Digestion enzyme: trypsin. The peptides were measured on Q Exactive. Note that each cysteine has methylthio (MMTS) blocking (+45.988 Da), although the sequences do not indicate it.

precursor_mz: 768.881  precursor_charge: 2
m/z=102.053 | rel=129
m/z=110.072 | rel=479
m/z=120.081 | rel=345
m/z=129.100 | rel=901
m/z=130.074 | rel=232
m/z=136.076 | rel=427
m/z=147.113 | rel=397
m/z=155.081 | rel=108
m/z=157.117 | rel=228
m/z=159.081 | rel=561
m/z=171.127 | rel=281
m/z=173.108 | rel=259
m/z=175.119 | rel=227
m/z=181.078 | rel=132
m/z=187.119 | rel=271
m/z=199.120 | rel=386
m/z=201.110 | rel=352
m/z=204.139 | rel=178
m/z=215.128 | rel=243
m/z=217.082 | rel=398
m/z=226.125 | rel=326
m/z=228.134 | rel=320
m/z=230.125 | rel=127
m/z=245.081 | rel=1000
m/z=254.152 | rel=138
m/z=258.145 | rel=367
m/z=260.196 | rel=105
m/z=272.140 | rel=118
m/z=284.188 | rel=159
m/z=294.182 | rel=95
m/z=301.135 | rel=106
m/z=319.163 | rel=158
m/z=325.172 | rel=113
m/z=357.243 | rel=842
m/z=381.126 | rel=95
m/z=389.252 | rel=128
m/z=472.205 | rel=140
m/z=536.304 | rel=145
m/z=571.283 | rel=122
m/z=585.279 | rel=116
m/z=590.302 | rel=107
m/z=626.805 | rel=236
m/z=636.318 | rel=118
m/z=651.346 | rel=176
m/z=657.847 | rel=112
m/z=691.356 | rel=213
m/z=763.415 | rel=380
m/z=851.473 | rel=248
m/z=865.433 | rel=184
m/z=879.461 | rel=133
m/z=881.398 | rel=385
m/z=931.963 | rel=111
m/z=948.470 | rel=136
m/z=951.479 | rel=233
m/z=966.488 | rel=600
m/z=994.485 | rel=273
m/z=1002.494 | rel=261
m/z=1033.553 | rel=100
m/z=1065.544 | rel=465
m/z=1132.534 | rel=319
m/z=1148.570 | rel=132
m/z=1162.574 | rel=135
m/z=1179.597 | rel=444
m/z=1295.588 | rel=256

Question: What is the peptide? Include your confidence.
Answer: DEINVDSLDFNKK
Reliability: near certain, 99%

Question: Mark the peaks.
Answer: y1 147.113; y3 389.252; y5 651.346; y7 851.473; y8 966.488; y9 1065.544; y10 1179.597; y10++ 590.302; b2 245.081; b4 472.205; b5 571.283; y8-H2O 948.470; y10-NH3 1162.574; a2 217.082; Imm-E 102.053; Imm-F 120.081

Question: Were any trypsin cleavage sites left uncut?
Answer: Cleavage was missed after K12, for a total of 1.